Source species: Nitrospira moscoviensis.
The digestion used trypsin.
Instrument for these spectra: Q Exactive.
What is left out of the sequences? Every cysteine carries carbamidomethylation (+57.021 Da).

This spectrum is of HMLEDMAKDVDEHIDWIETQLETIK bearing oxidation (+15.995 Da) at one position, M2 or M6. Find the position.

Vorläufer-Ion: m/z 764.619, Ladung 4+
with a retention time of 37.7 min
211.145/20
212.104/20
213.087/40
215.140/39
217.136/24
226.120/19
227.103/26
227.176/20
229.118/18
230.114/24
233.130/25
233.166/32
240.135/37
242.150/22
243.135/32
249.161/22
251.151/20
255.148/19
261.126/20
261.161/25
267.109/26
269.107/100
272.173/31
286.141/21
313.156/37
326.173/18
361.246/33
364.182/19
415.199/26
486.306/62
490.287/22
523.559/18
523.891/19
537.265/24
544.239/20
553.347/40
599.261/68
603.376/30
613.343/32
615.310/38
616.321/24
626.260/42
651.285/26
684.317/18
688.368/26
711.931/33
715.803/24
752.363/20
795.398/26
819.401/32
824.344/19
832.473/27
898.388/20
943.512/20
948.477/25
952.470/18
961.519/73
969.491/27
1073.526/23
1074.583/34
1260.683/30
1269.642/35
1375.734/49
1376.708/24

Modification site M6, peptide HMLEDM[+15.9949]AKDVDEHIDWIETQLETIK. Localization to M6 is in line with b2 at 269.107 and b5 at 626.260; localization to M2 is not.

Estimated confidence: 99%
Fragment assignments: 269.107 [b2], 361.246 [y3], 364.182 [b3-18], 415.199 [int(IDW)], 490.287 [y4], 544.239 [b9(2+)], 599.261 [b15(3+)], 603.376 [y5], 626.260 [b5], 651.285 [b11(2+)], 688.368 [y11(2+)], 715.803 [b12(2+)], 832.473 [y7], 898.388 [b15(2+)], 943.512 [y8-18], 961.519 [y8], 1074.583 [y9], 1260.683 [y10], 1375.734 [y11]